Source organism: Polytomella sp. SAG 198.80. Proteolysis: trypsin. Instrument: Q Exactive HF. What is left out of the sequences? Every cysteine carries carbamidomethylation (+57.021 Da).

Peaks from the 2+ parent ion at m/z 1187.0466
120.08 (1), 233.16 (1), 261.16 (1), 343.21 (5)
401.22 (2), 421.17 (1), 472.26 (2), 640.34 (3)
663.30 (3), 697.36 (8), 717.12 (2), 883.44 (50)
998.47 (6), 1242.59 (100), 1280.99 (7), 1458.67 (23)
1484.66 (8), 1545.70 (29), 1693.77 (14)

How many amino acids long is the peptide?
The peptide is 21 residues long.

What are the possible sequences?
FLGTFDFSSEPFDWGPAEPAR
Probability correct: 0.99

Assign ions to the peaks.
343.21 (y3) | 472.26 (y4) | 640.34 (y6) | 697.36 (y7) | 883.44 (y8) | 998.47 (y9) | 1242.59 (y11) | 1458.67 (y13) | 1545.70 (y14) | 261.16 (b2) | 401.22 (b4-H2O) | 663.30 (b6-H2O) | 233.16 (a2) | 421.17 (int(GTFD)) | 120.08 (F immonium)

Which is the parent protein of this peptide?
Isoamylase-type starch debranching enzyme (A6XGT0, Polytomella parva), residues 53 to 73.

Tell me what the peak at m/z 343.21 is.
The signal at m/z 343.21 corresponds to y3, namely the last 3 residues (PAR), charge 1+.